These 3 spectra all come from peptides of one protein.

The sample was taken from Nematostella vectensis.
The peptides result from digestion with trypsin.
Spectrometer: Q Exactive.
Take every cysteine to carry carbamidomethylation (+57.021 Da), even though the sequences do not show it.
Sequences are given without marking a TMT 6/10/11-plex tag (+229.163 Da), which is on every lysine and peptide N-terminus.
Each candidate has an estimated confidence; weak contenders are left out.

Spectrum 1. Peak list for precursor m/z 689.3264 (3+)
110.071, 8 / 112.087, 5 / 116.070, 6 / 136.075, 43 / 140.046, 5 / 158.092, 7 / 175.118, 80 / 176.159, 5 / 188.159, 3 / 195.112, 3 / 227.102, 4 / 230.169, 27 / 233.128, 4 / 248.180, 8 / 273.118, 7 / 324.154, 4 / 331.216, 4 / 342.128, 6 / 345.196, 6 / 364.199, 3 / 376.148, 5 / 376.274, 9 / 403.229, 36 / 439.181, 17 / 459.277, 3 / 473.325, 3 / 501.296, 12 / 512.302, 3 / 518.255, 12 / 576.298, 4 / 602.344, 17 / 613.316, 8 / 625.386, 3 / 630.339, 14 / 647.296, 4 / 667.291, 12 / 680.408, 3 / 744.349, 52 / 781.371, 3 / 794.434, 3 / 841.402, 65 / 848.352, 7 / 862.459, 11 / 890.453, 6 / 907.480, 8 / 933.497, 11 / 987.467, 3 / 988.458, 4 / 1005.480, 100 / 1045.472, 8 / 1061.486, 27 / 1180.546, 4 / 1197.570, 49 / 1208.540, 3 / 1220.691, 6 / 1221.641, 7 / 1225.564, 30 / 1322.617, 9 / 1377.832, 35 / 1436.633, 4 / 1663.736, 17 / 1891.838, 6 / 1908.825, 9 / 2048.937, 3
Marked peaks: y1+ +R 175.12 | y3+ +ID 403.23 | y4+ +D 518.26 | y5+ +E 647.30 | y5++ 324.15 | y6+ +P 744.35 | y7+ +P 841.40 | y9+ +GY 1061.49 | y12+ +PYD 1436.63 | b1+ +D 345.20 | b2+ +R 501.30 | b3+ +E 630.34 | b4++ +P 364.20 | b5+ +Y 890.45 | b6+ +D 1005.48 | b8+ +GY 1225.56 | b9+ +P 1322.62 | b12+ +PED 1663.74 | b14+ +ID 1891.84 | y1-NH3+ 158.09 | y2-NH3+ 273.12 | b3-NH3+ 613.32 | b6-H2O+ 987.47 | b6-NH3+ 988.46 | b7-NH3+ 1045.47 | b8-NH3+ 1208.54 | a3+ 602.34 | a5+ 862.46 | a8+ 1197.57 | int. PP 195.11 | int. EP 227.10 | int. PED 342.13 | int. PYD 376.15 | int. PPED 439.18 | int. PPEDID 667.29 | imm(R-NH3) 112.09 | imm(Y) 136.08 | tag ion 230.17
Top candidate: DREPYDGYPPEDIDR (prob. 0.99)

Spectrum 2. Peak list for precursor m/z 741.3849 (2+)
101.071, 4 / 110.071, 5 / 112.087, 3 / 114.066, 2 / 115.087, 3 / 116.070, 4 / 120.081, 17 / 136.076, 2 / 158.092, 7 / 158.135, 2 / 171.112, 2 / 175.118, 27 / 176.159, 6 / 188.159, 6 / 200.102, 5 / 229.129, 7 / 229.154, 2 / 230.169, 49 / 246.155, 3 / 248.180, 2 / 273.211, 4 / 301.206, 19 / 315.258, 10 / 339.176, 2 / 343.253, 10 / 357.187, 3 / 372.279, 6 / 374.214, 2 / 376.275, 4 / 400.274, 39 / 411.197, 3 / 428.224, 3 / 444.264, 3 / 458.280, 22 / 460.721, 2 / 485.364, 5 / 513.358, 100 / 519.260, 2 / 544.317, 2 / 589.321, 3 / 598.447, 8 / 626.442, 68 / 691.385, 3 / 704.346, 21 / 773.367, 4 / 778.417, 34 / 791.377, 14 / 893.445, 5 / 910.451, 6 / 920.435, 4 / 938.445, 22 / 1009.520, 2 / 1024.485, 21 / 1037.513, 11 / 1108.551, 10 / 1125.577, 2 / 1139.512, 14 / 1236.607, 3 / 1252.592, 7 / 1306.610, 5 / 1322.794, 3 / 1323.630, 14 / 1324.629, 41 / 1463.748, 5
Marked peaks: y1+ +R 175.12 | y2+ +A 246.16 | y3+ +Q 374.21 | y5+ +VA 544.32 | y6+ +F 691.39 | y7+ +S 778.42 | y8+ +D 893.45 | y9+ +M 1024.49 | y10+ +D 1139.51 | b1+ +L 343.25 | b2+ +D 458.28 | b3+ +M 589.32 | b4+ +D 704.35 | b5+ +S 791.38 | b6+ +F 938.45 | b7+ +V 1037.51 | b8+ +A 1108.55 | b9+ +Q 1236.61 | y1-NH3+ 158.09 | y2-NH3+ 229.13 | y3-NH3+ 357.19 | y4-NH3+ 428.22 | b5-H2O+ 773.37 | b6-H2O+ 920.44 | a1+ 315.26 | a6+ 910.45 | a7+ 1009.52 | imm(Q) 101.07 | imm(R-NH3) 112.09 | imm(F) 120.08 | tag ion 230.17
Top candidate: LDMDSFVAQAR (prob. 0.99)

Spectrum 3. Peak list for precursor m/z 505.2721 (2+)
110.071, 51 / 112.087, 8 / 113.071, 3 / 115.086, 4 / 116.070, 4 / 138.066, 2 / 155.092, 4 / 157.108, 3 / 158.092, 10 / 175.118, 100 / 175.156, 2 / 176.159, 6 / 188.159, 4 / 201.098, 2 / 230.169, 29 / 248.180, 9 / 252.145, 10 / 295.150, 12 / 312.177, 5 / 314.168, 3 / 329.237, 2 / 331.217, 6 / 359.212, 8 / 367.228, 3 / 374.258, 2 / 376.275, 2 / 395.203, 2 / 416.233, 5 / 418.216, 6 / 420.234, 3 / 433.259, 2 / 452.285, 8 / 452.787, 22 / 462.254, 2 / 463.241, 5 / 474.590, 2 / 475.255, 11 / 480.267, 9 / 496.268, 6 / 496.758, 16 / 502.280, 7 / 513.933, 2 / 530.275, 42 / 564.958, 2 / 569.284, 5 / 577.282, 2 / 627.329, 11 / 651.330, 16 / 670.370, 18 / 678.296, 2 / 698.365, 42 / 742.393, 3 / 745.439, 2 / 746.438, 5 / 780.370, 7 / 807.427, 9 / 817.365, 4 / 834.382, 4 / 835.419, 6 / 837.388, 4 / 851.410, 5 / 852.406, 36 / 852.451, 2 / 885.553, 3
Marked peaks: y1+ +R 175.12 | y2+ +H 312.18 | y4+ +PA 480.27 | y6+ +GN 651.33 | b1+ +E 359.21 | b2+ +G 416.23 | b3+ +N 530.28 | b4+ +P 627.33 | b5+ +A 698.37 | b6+ +H 835.42 | b6++ 418.22 | y1-H2O+ 157.11 | y1-NH3+ 158.09 | y2-NH3+ 295.15 | y4-H2O+ 462.25 | y4-NH3+ 463.24 | y5-NH3+ 577.28 | a1+ 331.22 | a3+ 502.28 | a5+ 670.37 | a6+ 807.43 | precursor-H2O++ 496.27 | precursor-NH3++ 496.76 | imm(H) 110.07 | imm(R-NH3) 112.09 | tag ion 230.17
Top candidate: EGNPAHR (prob. 0.99)

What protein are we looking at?
Tight junction protein ZO-1 (NEMVEDRAFT_v1g242549, A7S398).

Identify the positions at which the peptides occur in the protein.
EGNPAHR (62-68), LDMDSFVAQAR (233-243), DREPYDGYPPEDIDR (507-521).

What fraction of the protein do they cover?
33 of the 1114 residues, or 3%.